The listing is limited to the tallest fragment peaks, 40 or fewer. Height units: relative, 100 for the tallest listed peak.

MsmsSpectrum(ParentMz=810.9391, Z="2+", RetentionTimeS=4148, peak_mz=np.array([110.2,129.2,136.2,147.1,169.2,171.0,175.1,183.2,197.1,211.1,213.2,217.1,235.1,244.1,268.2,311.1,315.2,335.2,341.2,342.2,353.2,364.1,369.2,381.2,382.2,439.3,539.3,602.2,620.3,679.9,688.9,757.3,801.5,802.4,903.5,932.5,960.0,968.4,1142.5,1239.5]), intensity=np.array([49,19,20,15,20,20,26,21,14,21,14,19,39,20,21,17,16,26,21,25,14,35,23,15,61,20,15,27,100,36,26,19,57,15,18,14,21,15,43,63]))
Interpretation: FPHPPLMPVYPVAR 90%
Formula: C79H117N19O16S | Calculated monoisotopic mass: 1619.8646 Da | Mass error: -0.6 ppm | Neutral mass: 1619.864 Da | Order taken from the database: F1-H3, P5-L6, P8-A13
What each peak is:
* 175.1 = y1
* 801.5 = y7
* 932.5 = y8
* 1142.5 = y10
* 1239.5 = y11
* 620.3 = y11++
* 382.2 = b3
* 364.1 = b3-H2O
* 217.1 = a2
* 688.9 = y12++ or b12++
* 110.2 = immonium H
* 136.2 = immonium Y

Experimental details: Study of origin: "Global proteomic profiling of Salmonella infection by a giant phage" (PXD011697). Organism: Salmonella phage SPN3US. Recorded for this sample: material: cells; medium: M9CA medium with glucose. The enzyme used for digestion was trypsin. Spectra were acquired on Orbitrap Fusion Lumos. Fragment m/z values are accurate only to about 0.5.